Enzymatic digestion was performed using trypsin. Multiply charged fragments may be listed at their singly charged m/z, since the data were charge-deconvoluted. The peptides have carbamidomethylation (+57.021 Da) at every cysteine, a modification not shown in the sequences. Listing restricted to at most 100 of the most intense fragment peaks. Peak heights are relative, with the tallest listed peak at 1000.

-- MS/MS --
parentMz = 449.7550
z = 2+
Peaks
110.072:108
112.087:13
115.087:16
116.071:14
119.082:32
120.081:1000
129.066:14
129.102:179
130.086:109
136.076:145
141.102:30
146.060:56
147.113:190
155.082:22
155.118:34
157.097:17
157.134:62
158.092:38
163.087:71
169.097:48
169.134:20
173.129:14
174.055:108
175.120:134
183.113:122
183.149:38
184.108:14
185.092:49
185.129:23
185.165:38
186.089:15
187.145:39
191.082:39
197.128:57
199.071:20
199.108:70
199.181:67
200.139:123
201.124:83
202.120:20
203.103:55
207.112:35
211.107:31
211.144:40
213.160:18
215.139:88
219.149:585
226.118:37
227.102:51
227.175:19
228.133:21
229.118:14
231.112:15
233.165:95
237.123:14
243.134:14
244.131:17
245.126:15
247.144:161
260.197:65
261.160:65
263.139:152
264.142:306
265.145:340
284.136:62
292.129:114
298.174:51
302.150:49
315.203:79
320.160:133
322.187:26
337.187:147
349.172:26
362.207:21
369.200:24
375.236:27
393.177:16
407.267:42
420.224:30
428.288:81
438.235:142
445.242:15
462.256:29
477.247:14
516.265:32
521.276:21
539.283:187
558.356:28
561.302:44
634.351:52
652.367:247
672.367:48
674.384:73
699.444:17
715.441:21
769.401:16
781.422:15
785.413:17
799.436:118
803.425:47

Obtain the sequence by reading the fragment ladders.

The precursor, m/z 449.7550 with charge state 2+, has neutral mass 897.495 Da.

y-ion ladder, read starting at the C-terminus, from H2O plus a proton (19.018):
y1 147.113: +128.095 = K
y2 337.187: +190.074 = W(+3.99)
y3 438.235: +101.048 = T
y4 539.283: +101.048 = T
y5 652.367: +113.084 = L/I
y6 799.436: +147.069 = F
Going from the last y ion to the whole peptide (MH+): 99.07 = V

Calculated mass 897.496 Da; matched peptide VFLTTW[Trp->Kynurenin]K. These steps cannot tell L from I.

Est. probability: 90%
Ion assignments:
ion	m/z
y_1	147.113
y_2	337.187
y_3	438.235
y_4	539.283
y_5	652.367
y_6	799.436
b_2	247.144
y_1-18	129.102
y_1-17	130.086
y_2-17	320.160
y_3-18	420.224
y_4-18	521.276
y_5-18	634.351
y_6-18	781.422
a_2	219.149
int(TT-18)	185.092
int(LT-28)	187.145
int(LT-18)	197.128
int(TT)	203.103
int(LT)	215.139
int(FL-28)	233.165
int(FL)	261.160
int(TW[Trp->Kynurenin])	292.129
int(FLT)	362.207
int(TTW[Trp->Kynurenin])	393.177
Imm-F	120.081